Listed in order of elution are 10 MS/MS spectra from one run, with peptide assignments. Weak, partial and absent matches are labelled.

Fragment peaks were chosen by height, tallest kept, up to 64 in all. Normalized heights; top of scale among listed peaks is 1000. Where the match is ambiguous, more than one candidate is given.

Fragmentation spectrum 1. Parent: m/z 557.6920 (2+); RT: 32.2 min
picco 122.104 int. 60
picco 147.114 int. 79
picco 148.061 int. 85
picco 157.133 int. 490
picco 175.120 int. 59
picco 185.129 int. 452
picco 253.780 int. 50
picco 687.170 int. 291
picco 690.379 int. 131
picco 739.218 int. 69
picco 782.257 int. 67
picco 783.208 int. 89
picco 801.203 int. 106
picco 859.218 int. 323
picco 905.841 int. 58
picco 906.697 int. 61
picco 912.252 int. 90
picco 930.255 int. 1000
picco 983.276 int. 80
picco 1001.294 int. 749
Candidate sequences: {"IAAGDGDDDDE plus a sodium ion in place of a proton (+21.982 Da), site not determined": "probable, 90%"}
Protein match: Cytochrome b-c1 complex subunit 9, mitochondrial (QCR9, P22289)
Protein's organism: Saccharomyces cerevisiae
Neutral mass: 1113.369 Da
Explained peaks:
mz,ion
148.06,y1
687.17,y6
859.22,y8
930.26,y9
1001.29,y10
185.13,b2
912.25,y9-H2O
983.28,y10-H2O
157.13,a2

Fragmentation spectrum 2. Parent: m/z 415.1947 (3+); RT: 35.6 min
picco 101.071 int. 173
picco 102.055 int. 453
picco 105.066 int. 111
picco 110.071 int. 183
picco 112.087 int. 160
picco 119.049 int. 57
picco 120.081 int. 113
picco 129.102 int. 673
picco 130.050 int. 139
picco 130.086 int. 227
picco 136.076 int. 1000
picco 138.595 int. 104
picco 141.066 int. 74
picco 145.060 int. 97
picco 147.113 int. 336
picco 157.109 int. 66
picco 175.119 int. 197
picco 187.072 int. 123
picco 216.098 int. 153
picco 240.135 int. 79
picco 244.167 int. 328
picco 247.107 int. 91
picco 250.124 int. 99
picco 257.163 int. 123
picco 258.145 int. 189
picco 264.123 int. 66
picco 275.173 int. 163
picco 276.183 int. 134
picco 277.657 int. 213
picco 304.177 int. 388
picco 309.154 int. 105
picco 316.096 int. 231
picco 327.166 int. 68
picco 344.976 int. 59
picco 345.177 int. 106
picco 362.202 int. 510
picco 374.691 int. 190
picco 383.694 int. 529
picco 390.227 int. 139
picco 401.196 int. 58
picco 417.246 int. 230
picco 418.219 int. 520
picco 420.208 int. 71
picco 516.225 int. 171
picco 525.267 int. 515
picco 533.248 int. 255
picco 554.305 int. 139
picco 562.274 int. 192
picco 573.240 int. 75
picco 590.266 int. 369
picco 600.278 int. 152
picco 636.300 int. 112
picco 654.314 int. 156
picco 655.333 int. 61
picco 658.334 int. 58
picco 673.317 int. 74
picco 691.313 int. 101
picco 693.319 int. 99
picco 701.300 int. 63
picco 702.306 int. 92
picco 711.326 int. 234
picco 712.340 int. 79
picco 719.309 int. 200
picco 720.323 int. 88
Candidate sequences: {"RFNN[Deamidated]GEYSQK": "secure, 98%"}
Calculated mass: 1242.5629 Da
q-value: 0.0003
Protein match: Mitochondrial metalloendopeptidase OMA1 (OMA1, P36163)
Protein's organism: Saccharomyces cerevisiae
Neutral mass: 1242.562 Da
Explained peaks:
mz,ion
147.11,y1
275.17,y2
362.20,y3
525.27,y4
654.31,y5
711.33,y6
304.18,b2
418.22,b3
533.25,b4
590.27,b5
719.31,b6
129.10,y1-H2O
130.09,y1-NH3
257.16,y2-H2O
258.15,y2-NH3
345.18,y3-NH3
636.30,y5-H2O
693.32,y6-H2O
401.20,b3-NH3
516.23,b4-NH3
573.24,b5-NH3
701.30,b6-H2O
276.18,a2
390.23,a3
562.27,a5
691.31,a6
187.07,internal-GE
216.10,internal-SQ
101.07,imm. Q
102.06,imm. E
112.09,imm. R-NH3
120.08,imm. F
136.08,imm. Y

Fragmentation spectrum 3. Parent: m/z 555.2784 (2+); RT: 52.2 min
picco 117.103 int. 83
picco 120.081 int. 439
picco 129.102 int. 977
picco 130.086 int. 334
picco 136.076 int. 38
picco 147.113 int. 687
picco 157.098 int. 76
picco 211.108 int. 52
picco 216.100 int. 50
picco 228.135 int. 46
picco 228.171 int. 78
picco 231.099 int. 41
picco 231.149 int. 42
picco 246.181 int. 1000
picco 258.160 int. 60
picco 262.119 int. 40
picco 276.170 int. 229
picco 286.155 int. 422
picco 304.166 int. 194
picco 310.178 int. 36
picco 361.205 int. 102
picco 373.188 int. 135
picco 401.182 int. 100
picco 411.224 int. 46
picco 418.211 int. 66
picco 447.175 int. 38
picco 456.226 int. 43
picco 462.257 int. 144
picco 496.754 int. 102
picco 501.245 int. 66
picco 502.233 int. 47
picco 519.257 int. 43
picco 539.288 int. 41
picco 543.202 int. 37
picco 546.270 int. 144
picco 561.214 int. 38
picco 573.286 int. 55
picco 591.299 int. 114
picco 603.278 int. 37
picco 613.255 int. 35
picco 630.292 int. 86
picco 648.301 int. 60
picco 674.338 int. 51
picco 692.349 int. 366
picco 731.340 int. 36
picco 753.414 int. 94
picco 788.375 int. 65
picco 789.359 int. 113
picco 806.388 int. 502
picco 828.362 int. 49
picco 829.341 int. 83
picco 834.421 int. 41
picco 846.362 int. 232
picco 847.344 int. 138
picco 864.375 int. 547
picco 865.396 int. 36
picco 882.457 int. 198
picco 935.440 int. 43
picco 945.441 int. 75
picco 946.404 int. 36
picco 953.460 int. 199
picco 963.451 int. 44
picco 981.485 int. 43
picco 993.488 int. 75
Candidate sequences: {"[Formyl]-KFNTETDVK": "probable, 90%"}
Calculated mass: 1108.5401 Da
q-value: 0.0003
Protein match: Mitochondrial inner membrane m-AAA protease component YTA12 (YTA12, P40341)
Protein's organism: Saccharomyces cerevisiae
Neutral mass: 1108.542 Da
Explained peaks:
mz,ion
147.11,y1
246.18,y2
361.21,y3
462.26,y4
591.30,y5
692.35,y6
806.39,y7
953.46,y8
157.10,b1
304.17,b2
418.21,b3
519.26,b4
648.30,b5
864.38,b7
963.45,b8
130.09,y1-NH3
228.17,y2-H2O
573.29,y5-H2O
674.34,y6-H2O
788.38,y7-H2O
789.36,y7-NH3
935.44,y8-H2O
286.16,b2-H2O
401.18,b3-NH3
501.25,b4-H2O
502.23,b4-NH3
630.29,b5-H2O
731.34,b6-H2O
846.36,b7-H2O
847.34,b7-NH3
945.44,b8-H2O
129.10,a1
276.17,a2
546.27,prec-H2O++
216.10,internal-NT
231.10,internal-TE
262.12,internal-FN
447.18,internal-TETD
120.08,imm. F

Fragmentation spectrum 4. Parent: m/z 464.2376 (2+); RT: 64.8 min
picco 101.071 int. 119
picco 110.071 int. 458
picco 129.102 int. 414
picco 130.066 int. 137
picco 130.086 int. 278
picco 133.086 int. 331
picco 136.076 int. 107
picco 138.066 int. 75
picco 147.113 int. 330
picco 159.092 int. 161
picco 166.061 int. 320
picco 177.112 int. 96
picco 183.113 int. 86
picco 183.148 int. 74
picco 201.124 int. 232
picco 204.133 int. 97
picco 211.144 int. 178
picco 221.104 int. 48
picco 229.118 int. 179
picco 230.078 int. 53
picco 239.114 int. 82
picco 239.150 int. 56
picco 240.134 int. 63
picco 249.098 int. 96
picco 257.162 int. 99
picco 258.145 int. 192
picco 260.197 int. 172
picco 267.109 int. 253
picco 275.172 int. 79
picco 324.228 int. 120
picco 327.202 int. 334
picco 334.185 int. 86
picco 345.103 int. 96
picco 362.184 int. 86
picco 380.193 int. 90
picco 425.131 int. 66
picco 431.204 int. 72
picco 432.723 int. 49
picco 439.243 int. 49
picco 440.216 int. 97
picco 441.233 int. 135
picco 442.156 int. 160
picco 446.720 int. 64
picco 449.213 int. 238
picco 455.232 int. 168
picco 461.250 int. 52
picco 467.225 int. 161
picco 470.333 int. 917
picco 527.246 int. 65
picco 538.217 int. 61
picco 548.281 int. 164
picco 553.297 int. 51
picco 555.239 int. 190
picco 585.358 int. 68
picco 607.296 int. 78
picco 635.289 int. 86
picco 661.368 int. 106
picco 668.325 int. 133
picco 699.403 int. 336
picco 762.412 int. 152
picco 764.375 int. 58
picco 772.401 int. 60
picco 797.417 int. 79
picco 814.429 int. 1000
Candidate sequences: {"[Formyl]-HTLSWQK": "probable, 90%"}
Calculated mass: 926.4610 Da
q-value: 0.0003
Neutral mass: 926.461 Da
Explained peaks:
mz,ion
147.11,y1
275.17,y2
461.25,y3
548.28,y4
661.37,y5
762.41,y6
166.06,b1
267.11,b2
380.19,b3
467.23,b4
129.10,y1-H2O
130.09,y1-NH3
257.16,y2-H2O
258.15,y2-NH3
249.10,b2-H2O
362.18,b3-H2O
449.21,b4-H2O
635.29,b5-H2O
138.07,a1
239.11,a2
455.23,prec-H2O++
101.07,imm. Q
110.07,imm. H
159.09,imm. W

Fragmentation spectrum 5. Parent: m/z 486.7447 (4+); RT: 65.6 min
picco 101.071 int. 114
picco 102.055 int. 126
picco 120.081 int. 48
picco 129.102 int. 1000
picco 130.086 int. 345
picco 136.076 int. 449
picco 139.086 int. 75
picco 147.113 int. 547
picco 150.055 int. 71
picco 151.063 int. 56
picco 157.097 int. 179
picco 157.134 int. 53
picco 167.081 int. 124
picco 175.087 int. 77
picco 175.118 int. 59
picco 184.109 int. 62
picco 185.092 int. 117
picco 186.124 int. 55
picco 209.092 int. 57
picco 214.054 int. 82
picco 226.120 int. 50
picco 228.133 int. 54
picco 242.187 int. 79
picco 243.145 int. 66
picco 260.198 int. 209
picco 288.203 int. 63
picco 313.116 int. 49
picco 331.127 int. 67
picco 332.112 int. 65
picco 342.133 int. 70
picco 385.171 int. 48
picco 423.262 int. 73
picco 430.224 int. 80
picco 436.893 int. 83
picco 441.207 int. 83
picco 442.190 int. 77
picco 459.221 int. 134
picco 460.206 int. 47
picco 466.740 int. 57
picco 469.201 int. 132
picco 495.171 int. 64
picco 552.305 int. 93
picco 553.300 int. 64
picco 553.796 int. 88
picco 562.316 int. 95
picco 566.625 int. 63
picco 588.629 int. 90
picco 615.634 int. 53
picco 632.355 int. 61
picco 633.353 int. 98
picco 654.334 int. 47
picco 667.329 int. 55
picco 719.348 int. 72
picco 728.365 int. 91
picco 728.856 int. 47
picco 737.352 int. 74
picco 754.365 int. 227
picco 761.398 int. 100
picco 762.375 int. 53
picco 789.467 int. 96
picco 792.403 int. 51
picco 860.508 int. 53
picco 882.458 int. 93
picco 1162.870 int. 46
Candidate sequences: {"TMNREWQLKSDEYLK as its M+3 isotope": "probable, 95%"}
Calculated mass: 1939.9462 Da
Protein match: Cytochrome c oxidase subunit 5B, mitochondrial (COX5B, P00425)
Protein's organism: Saccharomyces cerevisiae
Neutral mass: 1942.950 Da (M+3 peak)
Explained peaks:
mz,ion
147.11,y1
260.20,y2
423.26,y3
552.31,y4
667.33,y5
754.37,y6
882.46,y7
129.10,y1-H2O
130.09,y1-NH3
242.19,y2-H2O
553.30,y9-H2O++
553.80,y9-NH3++
332.11,internal-SDE
460.21,internal-KSDE
495.17,internal-SDEY
101.07,imm. Q
102.06,imm. E
136.08,imm. Y

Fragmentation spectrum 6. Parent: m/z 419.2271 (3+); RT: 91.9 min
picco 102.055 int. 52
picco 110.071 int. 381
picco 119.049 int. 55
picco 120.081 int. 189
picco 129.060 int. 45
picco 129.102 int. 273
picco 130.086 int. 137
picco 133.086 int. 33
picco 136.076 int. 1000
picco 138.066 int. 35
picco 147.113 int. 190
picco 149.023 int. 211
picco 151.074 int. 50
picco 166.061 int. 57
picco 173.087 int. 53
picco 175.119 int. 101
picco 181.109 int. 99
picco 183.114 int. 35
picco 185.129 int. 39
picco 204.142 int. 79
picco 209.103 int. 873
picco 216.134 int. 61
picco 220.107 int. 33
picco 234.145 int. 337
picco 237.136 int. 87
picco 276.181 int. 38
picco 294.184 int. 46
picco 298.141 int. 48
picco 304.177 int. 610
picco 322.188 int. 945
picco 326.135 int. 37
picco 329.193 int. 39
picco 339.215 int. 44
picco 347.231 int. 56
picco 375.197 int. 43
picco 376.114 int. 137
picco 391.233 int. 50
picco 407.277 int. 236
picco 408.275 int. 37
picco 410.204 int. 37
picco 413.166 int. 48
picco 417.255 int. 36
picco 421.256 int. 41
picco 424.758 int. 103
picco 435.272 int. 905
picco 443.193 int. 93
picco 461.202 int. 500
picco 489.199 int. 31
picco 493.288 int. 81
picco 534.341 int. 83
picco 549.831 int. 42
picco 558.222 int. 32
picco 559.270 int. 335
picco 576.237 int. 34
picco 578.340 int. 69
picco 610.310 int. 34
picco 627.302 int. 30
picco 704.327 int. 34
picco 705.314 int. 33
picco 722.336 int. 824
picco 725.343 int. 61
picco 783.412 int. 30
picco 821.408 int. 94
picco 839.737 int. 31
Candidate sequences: {"HALIVYD[Dehydrated]DLSK": "uncertain, 45%", "HALIVYDD[Dehydrated]LSK": "uncertain, 45%"}
The site of the modification is ambiguous.
Protein match: ATP synthase subunit alpha, mitochondrial (ATP1, P07251)
Protein's organism: Saccharomyces cerevisiae
Neutral mass: 1254.659 Da
Explained peaks (first sequence):
mz,ion
147.11,y1
234.15,y2
347.23,y3
559.27,y5
722.34,y6
821.41,y7
209.10,b2
322.19,b3
435.27,b4
534.34,b5
129.10,y1-H2O
130.09,y1-NH3
216.13,y2-H2O
704.33,y6-H2O
705.31,y6-NH3
304.18,b3-H2O
181.11,a2
407.28,a4
185.13,internal-AL
326.14,internal-D[Dehydrated]DL
376.11,internal-YD[Dehydrated]D
413.17,internal-D[Dehydrated]DLS
489.20,internal-YD[Dehydrated]DL
110.07,imm. H
136.08,imm. Y

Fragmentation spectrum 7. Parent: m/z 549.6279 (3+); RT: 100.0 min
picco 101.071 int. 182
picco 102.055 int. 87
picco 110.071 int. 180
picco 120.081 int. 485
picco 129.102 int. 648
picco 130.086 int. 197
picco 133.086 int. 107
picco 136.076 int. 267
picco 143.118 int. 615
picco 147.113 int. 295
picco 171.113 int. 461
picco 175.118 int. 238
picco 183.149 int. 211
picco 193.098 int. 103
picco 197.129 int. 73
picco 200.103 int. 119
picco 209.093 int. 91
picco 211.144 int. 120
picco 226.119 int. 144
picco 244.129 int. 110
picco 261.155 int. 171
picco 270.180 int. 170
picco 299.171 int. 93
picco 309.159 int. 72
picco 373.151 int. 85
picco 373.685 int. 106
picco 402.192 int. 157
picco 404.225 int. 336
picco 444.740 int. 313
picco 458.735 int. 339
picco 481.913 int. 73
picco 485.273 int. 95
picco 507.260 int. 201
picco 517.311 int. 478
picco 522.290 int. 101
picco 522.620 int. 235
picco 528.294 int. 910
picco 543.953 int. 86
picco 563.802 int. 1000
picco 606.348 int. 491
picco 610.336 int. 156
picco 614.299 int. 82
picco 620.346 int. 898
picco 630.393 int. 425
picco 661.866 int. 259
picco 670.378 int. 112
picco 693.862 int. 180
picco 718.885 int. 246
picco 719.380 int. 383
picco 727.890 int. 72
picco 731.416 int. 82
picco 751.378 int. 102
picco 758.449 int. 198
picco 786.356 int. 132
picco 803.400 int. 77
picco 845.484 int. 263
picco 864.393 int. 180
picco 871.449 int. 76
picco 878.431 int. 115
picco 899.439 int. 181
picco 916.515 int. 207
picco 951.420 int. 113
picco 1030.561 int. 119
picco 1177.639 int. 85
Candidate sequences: {"[Formyl]-FRREEGIPLLM[Oxidation]NK": "uncertain, 50%", "something else": "uncertain, 50%"}
Neutral mass: 1645.862 Da
Explained peaks:
mz,ion
147.11,y1
261.16,y2
731.42,y6
1030.56,y9
309.16,b4++
373.69,b5++
402.19,b6++
458.74,b7++
507.26,b8++
563.80,b9++
620.35,b10++
693.86,b11++
129.10,y1-H2O
130.09,y1-NH3
244.13,y2-NH3
727.89,y12-NH3++
786.36,b6-NH3
899.44,b7-NH3
528.29,prec-CH4SO+++
543.95,prec-NH3+++
102.06,imm. E
120.08,imm. F

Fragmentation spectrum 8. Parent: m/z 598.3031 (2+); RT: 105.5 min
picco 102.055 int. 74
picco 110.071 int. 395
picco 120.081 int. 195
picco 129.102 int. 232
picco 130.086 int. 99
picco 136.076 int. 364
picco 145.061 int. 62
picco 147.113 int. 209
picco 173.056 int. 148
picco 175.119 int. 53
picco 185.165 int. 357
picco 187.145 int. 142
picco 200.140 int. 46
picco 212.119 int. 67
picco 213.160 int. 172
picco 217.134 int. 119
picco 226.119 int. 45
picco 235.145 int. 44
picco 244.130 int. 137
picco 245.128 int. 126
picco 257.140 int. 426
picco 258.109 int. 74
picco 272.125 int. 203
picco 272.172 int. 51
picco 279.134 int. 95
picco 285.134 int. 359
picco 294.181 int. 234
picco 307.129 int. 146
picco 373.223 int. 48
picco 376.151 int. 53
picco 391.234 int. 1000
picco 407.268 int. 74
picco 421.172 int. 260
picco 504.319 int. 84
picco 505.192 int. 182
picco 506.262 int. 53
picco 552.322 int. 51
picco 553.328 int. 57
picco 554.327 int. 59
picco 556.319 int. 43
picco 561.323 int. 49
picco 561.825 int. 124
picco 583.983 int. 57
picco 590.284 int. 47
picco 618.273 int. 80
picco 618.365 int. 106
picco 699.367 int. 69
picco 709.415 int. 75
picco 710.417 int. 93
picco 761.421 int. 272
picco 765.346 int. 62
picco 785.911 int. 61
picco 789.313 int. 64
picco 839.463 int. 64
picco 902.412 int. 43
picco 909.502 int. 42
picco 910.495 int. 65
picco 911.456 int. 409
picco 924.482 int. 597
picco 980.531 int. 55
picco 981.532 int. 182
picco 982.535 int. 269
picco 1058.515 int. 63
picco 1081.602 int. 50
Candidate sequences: {"DGVYE[Methyl]NIPFK": "probable, 90%"}
Calculated mass: 1194.5921 Da
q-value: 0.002
Protein match: Cytochrome c oxidase subunit 8, mitochondrial (COX8, P04039)
Protein's organism: Saccharomyces cerevisiae
Neutral mass: 1194.592 Da
Explained peaks:
mz,ion
147.11,y1
294.18,y2
391.23,y3
504.32,y4
618.37,y5
761.42,y6
924.48,y7
173.06,b2
272.13,b3
129.10,y1-H2O
130.09,y1-NH3
373.22,y3-H2O
145.06,a2
244.13,a3
421.17,internal-YE[Methyl]N
120.08,imm. F
136.08,imm. Y

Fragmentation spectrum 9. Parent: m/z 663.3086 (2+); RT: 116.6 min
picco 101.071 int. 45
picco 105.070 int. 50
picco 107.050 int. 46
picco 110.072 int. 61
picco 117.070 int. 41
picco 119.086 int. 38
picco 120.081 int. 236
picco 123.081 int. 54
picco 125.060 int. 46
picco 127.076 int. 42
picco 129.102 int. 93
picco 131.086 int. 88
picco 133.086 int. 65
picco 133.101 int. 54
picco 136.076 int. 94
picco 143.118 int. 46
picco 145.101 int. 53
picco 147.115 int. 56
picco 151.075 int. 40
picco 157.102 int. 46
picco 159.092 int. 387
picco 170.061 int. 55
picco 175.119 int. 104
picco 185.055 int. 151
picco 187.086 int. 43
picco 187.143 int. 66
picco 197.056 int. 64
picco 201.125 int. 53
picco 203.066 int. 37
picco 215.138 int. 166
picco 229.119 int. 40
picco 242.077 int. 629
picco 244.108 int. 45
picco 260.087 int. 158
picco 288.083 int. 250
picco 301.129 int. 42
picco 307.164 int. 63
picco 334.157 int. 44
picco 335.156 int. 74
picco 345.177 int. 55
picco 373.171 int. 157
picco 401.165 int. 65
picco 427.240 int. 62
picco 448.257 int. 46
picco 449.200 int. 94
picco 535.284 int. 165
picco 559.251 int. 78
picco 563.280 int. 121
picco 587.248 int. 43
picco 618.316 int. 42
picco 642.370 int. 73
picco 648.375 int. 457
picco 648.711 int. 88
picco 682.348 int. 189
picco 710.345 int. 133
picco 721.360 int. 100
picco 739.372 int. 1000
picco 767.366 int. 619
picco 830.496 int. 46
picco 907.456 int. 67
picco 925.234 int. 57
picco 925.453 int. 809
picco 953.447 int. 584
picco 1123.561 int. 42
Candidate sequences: {"DSGLWGFS[Formyl]TATR": "uncertain, 60%", "DSGLWGFST[Formyl]ATR": "outside chance, 10%", "DSGLWGFSTAT[Formyl]R": "outside chance, 10%", "something else": "outside chance, 20%"}
The site of the modification is ambiguous.
Protein match: Cytochrome b-c1 complex subunit 1, mitochondrial (COR1, P07256)
Protein's organism: Saccharomyces cerevisiae
Neutral mass: 1324.603 Da
Explained peaks (first sequence):
mz,ion
175.12,y1
563.28,y5
710.35,y6
767.37,y7
953.45,y8
1123.56,y10
203.07,b2
260.09,b3
373.17,b4
559.25,b5
185.06,b2-H2O
242.08,b3-H2O
345.18,a4
120.08,imm. F
159.09,imm. W

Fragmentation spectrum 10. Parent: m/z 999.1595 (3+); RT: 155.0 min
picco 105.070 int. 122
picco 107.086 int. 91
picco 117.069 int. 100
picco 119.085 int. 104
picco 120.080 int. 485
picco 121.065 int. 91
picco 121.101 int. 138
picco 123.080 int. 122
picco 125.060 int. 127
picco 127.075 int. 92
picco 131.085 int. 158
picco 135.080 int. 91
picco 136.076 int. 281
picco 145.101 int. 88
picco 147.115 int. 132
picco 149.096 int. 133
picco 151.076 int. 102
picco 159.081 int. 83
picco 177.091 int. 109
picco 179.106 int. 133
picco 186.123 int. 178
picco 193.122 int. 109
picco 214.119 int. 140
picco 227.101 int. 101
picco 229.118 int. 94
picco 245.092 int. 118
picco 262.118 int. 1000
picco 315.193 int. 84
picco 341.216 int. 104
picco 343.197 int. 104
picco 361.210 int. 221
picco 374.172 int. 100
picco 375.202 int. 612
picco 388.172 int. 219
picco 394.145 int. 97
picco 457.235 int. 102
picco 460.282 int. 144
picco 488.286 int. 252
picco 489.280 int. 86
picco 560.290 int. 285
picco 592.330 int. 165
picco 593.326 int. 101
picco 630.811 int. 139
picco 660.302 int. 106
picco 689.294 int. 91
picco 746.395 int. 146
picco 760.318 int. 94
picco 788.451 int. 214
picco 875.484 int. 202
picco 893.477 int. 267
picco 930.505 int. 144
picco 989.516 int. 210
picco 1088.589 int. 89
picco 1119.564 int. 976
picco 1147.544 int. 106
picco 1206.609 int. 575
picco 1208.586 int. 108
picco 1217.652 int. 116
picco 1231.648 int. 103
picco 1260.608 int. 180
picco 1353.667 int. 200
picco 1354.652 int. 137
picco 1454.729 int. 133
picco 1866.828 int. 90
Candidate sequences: {"FNILLDDVSITYM[Oxidation]TFSPEFTNAVE[Methyl]AK": "probable, 85%", "something else": "outside chance, 15%"}
Calculated mass: 2994.4572 Da
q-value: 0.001
Protein match: Prohibitin-2 (PHB2, P50085)
Protein's organism: Saccharomyces cerevisiae
Neutral mass: 2994.457 Da
Explained peaks:
mz,ion
147.12,y1
361.21,y3
460.28,y4
746.40,y7
893.48,y8
1119.56,y10
560.29,y10++
1206.61,y11
1353.67,y12
1454.73,y13
262.12,b2
375.20,b3
488.29,b4
930.51,b8
1231.65,b11
343.20,y3-H2O
245.09,b2-NH3
229.12,internal-LD
374.17,internal-PEF
660.30,internal-PEFTNA
120.08,imm. F
136.08,imm. Y

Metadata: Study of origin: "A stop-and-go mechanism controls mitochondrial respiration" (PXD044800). Species: Saccharomyces cerevisiae. Mitochondria solubilised in digitonin for blue-native PAGE slices, or in Laemmli buffer for SDS-PAGE sections; in-gel tryptic digestion; nano-LC C18 reversed phase; Orbitrap Exploris 480, positive mode, data-dependent HCD MS/MS, label-free. The sample: material: mitochondria. Digested with trypsin. The measurements were made on Orbitrap Exploris 480.